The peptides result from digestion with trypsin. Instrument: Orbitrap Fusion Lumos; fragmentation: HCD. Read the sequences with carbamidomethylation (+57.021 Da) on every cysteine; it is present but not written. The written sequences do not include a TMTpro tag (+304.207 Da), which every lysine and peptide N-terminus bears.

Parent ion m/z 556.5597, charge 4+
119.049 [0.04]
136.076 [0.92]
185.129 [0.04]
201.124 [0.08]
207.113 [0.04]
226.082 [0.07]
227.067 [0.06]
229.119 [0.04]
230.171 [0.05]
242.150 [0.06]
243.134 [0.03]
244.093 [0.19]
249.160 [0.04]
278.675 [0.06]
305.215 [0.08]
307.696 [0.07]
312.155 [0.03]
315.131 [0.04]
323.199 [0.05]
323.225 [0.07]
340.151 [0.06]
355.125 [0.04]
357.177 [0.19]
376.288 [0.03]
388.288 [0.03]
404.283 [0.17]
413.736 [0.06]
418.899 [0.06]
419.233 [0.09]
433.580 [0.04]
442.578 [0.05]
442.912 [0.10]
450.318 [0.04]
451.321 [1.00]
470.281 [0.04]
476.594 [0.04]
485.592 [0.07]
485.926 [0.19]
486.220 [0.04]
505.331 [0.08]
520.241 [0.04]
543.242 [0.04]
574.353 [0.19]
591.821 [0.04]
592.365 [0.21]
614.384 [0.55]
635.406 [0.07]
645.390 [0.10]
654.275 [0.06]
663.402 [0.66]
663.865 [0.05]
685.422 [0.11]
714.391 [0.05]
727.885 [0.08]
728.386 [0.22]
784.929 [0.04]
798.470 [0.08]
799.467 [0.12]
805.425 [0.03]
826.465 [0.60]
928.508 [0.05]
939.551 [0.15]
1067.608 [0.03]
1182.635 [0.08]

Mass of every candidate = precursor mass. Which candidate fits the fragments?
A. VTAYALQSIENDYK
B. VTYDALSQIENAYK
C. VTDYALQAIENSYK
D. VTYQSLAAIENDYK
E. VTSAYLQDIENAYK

E, i.e. VTSAYLQDIENAYK.

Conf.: 99%
Fragment matches:
* 136.076 = Y immonium
* 201.124 = internal-DI-CO
* 229.119 = internal-DI
* 242.150 = internal-LQ
* 243.134 = internal-IE
* 244.093 = internal-QD
* 305.215 = cleaved tag
* 307.696 = y2++
* 315.131 = internal-ENA
* 357.177 = internal-LQD
* 376.288 = a1
* 404.283 = b1
* 451.321 = y1
* 486.220 = internal-QDIE
* 505.331 = b2
* 520.241 = internal-YLQD
* 574.353 = b3-H2O
* 592.365 = b3
* 614.384 = y2
* 635.406 = a4
* 645.390 = b4-H2O
* 663.402 = b4
* 685.422 = y3
* 798.470 = a5
* 799.467 = y4
* 826.465 = b5
* 928.508 = y5
* 939.551 = b6
* 1067.608 = b7
* 1182.635 = b8